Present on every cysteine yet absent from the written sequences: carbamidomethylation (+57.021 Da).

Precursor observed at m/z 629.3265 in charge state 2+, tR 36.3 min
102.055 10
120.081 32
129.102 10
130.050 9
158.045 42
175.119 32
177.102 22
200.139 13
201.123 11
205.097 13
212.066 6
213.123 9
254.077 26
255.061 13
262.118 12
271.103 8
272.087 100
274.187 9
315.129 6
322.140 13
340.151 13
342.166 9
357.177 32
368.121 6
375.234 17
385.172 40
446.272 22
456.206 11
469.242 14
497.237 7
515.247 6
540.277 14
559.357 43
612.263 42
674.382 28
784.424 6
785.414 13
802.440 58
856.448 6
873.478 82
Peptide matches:
1. [+42.0106]-DNLAQDLATVR, probability 99%
PTMs: acetylation on the N-terminus | Calculated mass: 1256.6361 Da | Precursor error: +1.9 ppm | Matched intensity: 70% | Backbone bonds with an ion: 10 of 10 | Neutral mass: 1256.638 Da
Identified fragments: a1+ at 130.050; b1+ at 158.045; y1+ at 175.119; int. TV at 201.123; b2-H2O+ at 254.077; b2-NH3+ at 255.061; b2+ at 272.087; y2+ at 274.187; int. AQD at 315.129; a3+ at 357.177; y3+ at 375.234; b3+ at 385.172; y4+ at 446.272; b4+ at 456.206; y5+ at 559.357; y6+ at 674.382; y7-H2O+ at 784.424; y7-NH3+ at 785.414; y7+ at 802.440; y8-NH3+ at 856.448; y8+ at 873.478

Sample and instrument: The sample was prepared from Homo sapiens. Recorded for this sample: run type: fraction series; material: post-mortem brain tissue; clinical group: dementia; fraction: ERLIC fraction 12. Peptides were produced with trypsin as the protease. The data were collected using HCD fragmentation.